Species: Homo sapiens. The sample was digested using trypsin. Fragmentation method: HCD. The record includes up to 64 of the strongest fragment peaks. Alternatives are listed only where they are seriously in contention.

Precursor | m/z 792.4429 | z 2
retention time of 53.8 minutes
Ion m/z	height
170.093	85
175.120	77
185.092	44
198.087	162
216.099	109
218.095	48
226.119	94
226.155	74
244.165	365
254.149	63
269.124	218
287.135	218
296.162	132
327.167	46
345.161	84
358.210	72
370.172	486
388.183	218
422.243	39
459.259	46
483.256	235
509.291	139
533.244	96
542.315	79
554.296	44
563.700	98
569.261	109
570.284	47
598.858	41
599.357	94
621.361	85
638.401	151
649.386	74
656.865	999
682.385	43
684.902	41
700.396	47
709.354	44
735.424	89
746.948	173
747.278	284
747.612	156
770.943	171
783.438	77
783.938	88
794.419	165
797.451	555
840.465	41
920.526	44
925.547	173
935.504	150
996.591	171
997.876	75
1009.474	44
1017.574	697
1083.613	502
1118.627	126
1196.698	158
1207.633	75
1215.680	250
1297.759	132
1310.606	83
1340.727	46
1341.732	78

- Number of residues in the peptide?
  Its length is 15 residues.

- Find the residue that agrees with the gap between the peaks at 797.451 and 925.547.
  It works out to 128.096, which fits lysine (K) (residue mass 128.095).

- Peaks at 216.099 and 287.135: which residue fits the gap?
  The peaks are 71.036 apart, matching alanine (A) with residue mass 71.037.

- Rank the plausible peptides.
  (+43.01)-ATATISAKPQITNPK 99%

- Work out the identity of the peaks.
  244.165 y(2) +PK
358.210 y(3) +N
459.259 y(4) +T
700.396 y(6) +QI
797.451 y(7) +P
925.547 y(8) +K
996.591 y(9) +A
1083.613 y(10) +S
542.315 y(10)++
1196.698 y(11) +I
598.858 y(11)++
1297.759 y(12) +T
649.386 y(12)++
684.902 y(13)++ +A
735.424 y(14)++ +T
216.099 b(2) +(+43.01)-AT
287.135 b(3) +A
388.183 b(4) +T
1340.727 b(13)
226.155 y(2)-H2O
682.385 y(6)-H2O
198.087 b(2)-H2O
269.124 b(3)-H2O
370.172 b(4)-H2O
483.256 b(5)-H2O
570.284 b(6)-H2O
783.438 precursor-H2O++
783.938 precursor-NH3++
226.119 internal-PQ
554.296 internal-PQITN